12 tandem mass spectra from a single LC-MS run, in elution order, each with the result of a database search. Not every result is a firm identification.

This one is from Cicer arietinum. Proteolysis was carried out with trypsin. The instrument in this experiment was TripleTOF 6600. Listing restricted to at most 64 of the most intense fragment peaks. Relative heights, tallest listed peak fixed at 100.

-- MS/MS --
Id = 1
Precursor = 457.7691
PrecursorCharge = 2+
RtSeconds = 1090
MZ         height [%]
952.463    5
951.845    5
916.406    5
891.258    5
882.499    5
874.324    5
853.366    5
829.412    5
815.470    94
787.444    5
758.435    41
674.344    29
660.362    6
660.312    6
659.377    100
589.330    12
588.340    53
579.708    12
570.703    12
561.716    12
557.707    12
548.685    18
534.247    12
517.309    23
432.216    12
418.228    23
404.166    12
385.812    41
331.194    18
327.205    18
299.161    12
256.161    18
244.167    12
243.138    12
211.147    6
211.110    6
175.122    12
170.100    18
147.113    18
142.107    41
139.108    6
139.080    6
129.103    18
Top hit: VGVVAQDVK (prob. 50%)
Precursor neutral mass: 913.524 Da
Peak identities: [(147.113, "y(1)"), (659.377, "y(6)"), (758.435, "y(7)"), (815.470, "y(8)"), (256.161, "b(3)"), (129.103, "a(2)"), (327.205, "internal-GVVA")]

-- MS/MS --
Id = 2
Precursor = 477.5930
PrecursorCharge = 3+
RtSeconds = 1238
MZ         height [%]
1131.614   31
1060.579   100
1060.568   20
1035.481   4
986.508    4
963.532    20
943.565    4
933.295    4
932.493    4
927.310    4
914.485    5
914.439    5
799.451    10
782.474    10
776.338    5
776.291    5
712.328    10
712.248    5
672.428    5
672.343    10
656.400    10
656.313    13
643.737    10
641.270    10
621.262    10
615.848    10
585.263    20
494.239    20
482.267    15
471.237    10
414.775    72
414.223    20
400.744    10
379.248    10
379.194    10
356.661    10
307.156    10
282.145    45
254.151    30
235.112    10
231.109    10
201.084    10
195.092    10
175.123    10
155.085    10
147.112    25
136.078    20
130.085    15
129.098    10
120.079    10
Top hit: no peptide assigned
Precursor neutral mass: 1429.757 Da

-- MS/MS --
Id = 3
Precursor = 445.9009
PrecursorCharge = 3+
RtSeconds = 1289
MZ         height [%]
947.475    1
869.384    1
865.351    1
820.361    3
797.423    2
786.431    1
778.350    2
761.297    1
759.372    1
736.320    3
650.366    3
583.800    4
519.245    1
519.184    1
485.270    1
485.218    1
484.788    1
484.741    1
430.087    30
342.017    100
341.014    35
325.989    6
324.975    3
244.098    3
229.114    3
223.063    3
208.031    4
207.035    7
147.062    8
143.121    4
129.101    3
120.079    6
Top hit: unknown
Precursor neutral mass: 1334.681 Da

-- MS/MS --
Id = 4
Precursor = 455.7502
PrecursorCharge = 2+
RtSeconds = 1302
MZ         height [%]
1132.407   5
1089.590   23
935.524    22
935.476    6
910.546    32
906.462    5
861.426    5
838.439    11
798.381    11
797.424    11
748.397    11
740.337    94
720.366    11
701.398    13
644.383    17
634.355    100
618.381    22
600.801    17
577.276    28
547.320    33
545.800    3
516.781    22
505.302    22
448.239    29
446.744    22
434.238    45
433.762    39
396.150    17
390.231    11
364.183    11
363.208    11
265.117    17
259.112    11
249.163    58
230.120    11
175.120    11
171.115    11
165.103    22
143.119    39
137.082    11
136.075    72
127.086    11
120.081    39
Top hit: LYSIASTR (prob. 75%)
Precursor neutral mass: 909.486 Da
Peak identities: [(175.120, "y(1)"), (434.238, "y(4)"), (547.320, "y(5)"), (634.355, "y(6)"), (797.424, "y(7)"), (364.183, "b(3)"), (249.163, "a(2)"), (446.744, "parent-H2O++"), (136.075, "Y immonium")]

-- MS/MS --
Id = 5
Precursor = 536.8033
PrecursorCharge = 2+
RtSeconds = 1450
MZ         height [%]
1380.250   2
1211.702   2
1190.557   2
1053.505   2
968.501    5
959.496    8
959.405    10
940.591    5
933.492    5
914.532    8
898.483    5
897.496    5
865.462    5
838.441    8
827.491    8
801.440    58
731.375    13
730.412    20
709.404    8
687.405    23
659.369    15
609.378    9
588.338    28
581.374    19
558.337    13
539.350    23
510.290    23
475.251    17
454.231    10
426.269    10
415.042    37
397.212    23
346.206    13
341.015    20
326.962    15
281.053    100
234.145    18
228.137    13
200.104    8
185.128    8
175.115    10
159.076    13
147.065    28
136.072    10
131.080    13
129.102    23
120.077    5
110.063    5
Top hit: SAINVIEQAK (prob. 98%)
Elemental formula: C46H81N13O16
Precursor mass error: -0.4 ppm
Explained intensity: 28%
Precursor neutral mass: 1071.592 Da
Peak identities: [(346.206, "y(3)"), (475.251, "y(4)"), (588.338, "y(5)"), (687.405, "y(6)"), (801.440, "y(7)"), (914.532, "y(8)"), (159.076, "b(2)"), (129.102, "y(1)-H2O"), (897.496, "y(8)-NH3"), (838.441, "b(8)-NH3"), (131.080, "a(2)")]

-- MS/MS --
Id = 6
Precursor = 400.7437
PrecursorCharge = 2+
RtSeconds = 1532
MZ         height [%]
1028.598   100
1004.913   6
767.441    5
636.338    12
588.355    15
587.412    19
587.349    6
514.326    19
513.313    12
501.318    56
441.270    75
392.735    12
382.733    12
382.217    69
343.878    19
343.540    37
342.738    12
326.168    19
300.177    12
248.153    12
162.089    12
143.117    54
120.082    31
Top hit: not identified
Precursor neutral mass: 799.473 Da

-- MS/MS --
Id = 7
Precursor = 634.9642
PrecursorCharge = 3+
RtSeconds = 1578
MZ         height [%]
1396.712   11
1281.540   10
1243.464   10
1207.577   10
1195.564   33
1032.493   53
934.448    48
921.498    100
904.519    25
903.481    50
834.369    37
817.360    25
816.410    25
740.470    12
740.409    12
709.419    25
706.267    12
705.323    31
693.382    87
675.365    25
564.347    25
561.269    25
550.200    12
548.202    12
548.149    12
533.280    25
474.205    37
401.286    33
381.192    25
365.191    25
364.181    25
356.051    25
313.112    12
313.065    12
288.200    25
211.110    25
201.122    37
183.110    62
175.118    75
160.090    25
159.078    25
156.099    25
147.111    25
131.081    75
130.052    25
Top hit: no reliable match
Precursor neutral mass: 1901.871 Da

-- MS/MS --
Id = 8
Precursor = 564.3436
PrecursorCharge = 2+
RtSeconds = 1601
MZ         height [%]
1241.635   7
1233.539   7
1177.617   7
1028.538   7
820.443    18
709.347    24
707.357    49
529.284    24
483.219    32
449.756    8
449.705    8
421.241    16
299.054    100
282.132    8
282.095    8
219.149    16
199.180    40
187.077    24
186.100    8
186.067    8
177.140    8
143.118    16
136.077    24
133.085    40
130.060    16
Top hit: none found
Precursor neutral mass: 1126.673 Da

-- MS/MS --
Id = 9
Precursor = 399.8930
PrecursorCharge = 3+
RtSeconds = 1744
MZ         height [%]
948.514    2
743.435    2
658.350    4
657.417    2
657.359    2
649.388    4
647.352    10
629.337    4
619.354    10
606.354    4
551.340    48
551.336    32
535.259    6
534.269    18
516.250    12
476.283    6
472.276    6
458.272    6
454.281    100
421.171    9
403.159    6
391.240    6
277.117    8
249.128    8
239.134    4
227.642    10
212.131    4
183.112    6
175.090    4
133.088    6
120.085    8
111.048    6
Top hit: no reliable match
Precursor neutral mass: 1196.657 Da

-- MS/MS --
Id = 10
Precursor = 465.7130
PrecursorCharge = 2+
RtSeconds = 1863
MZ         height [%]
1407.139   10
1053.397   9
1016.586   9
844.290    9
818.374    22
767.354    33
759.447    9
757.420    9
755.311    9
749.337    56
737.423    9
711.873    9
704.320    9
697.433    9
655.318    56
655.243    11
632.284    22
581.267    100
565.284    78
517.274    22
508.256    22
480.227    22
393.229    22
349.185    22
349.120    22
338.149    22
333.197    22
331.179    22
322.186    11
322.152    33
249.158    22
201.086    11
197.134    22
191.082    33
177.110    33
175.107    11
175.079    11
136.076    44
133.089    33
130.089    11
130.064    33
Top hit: no confident match
Precursor neutral mass: 929.411 Da

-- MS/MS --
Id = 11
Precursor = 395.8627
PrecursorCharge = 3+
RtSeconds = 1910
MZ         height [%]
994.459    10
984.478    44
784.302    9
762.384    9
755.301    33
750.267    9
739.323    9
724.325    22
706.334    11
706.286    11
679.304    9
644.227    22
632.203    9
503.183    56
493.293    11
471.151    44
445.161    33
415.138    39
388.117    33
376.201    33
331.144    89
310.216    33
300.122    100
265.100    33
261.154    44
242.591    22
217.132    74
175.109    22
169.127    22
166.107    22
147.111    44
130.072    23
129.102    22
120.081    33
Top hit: unknown
Precursor neutral mass: 1184.566 Da

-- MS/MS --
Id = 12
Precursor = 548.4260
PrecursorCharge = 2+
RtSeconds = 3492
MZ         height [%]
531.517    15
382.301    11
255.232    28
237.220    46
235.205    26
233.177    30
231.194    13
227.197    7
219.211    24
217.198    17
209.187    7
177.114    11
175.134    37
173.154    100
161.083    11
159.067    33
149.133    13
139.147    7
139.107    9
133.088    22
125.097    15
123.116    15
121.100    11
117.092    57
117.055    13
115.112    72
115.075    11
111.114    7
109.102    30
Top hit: no reliable match
Precursor neutral mass: 1094.837 Da